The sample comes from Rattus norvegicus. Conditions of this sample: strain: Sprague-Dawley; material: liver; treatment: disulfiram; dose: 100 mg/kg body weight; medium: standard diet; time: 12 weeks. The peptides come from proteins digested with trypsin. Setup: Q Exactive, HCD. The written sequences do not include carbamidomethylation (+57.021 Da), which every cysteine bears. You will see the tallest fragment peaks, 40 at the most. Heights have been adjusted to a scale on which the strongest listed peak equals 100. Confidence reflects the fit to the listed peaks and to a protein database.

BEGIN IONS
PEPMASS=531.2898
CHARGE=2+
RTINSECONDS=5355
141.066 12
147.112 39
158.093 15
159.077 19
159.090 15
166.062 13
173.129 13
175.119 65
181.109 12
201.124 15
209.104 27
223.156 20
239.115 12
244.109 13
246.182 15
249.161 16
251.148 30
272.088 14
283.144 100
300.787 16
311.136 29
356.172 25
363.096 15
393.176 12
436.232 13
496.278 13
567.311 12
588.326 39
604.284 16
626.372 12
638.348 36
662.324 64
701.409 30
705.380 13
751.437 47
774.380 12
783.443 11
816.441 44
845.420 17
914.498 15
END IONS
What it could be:
#1 FYIAASYVK: 99%
Molecular formula: C53H76N10O13
Monoisotopic mass: 1060.5593 Da
Error: +5.4 ppm
Share of listed intensity explained: 33%
Observed mass: 1060.565 Da
Marked peaks: 147.11: y1+; 246.18: y2+; 283.14: a2+; 311.14: b2+; 393.18: AASY internal; 496.28: y4+; 567.31: y5+; 638.35: y6+; 751.44: y7+; 914.50: y8+
Probably co-isolated: SCDLGGLWR (2+, m/z 532.25): 175.12: y1+; 363.10: b3+; 588.33: y5+; 701.41: y6+; 816.44: y7+